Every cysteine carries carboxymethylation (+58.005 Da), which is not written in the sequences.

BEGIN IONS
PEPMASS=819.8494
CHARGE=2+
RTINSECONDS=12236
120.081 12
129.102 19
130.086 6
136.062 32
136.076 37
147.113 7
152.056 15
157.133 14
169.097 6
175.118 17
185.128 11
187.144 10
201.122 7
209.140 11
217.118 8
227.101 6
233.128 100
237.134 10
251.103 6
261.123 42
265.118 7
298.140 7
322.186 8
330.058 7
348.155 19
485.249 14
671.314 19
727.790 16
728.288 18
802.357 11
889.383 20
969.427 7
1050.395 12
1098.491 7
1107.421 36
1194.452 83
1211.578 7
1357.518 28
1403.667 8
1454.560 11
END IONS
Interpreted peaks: Imm-F at 120.081; Imm-Y at 136.076; a2 at 157.133; internal AP at 169.097; y1 at 175.118; b2 at 185.128; internal PY-CO at 233.128; internal YS at 251.103; internal PY at 261.123; y2 at 322.186; internal PYS at 348.155; y3 at 485.249; y5 at 671.314; y12++ at 727.790; y12++ isotope at 728.288; y6 at 802.357; y7 at 889.383; y8 at 1050.395; y9 at 1107.421; y10 at 1194.452; y11 at 1357.518; y12 at 1454.560
First choice: LAPYSGCSMGEYFR [very strong]
Intensity explained: 75%
Bond coverage: 11 of 13
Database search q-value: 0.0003
Neutral mass: 1637.684 Da

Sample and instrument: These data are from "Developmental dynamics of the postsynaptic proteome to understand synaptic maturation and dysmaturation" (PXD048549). The study covers Callithrix jacchus and Mus musculus. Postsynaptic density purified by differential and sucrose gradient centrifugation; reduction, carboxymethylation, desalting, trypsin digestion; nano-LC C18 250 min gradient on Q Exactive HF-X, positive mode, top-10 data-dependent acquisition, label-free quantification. Experimental condition: health: normal; time: adult; extract: postsynaptic density fraction. Digestion enzyme: trypsin. The measurements used Q Exactive HF-X as the mass spectrometer and HCD for fragmentation.